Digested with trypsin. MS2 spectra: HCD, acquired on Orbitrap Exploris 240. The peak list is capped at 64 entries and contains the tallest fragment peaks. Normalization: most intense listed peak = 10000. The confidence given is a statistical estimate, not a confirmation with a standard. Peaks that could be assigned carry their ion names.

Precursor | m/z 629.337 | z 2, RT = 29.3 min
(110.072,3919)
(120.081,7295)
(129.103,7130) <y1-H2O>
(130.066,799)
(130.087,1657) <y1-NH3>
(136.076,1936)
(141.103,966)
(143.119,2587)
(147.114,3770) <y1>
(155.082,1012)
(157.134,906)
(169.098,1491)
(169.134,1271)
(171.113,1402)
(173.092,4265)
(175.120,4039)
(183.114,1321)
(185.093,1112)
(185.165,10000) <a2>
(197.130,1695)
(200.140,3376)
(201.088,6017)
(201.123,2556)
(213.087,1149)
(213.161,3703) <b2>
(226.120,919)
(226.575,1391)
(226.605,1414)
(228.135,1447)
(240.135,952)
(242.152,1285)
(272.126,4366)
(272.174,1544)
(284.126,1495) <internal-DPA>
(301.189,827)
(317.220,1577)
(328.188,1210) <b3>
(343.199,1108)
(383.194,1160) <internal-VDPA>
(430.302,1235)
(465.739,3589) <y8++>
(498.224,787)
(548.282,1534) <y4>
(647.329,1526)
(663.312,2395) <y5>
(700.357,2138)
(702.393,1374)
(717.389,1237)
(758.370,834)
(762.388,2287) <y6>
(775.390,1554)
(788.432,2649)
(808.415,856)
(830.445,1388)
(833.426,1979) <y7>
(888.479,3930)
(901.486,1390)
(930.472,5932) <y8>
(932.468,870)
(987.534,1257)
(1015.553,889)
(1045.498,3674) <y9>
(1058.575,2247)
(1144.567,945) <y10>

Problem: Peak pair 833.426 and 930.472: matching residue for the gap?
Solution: The observed gap, 97.046, agrees with the residue mass of proline (P), 97.053.

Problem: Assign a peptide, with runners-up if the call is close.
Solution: IVDPAVDC(cam)IQK
Estimated probability: 0.90
Runners-up: -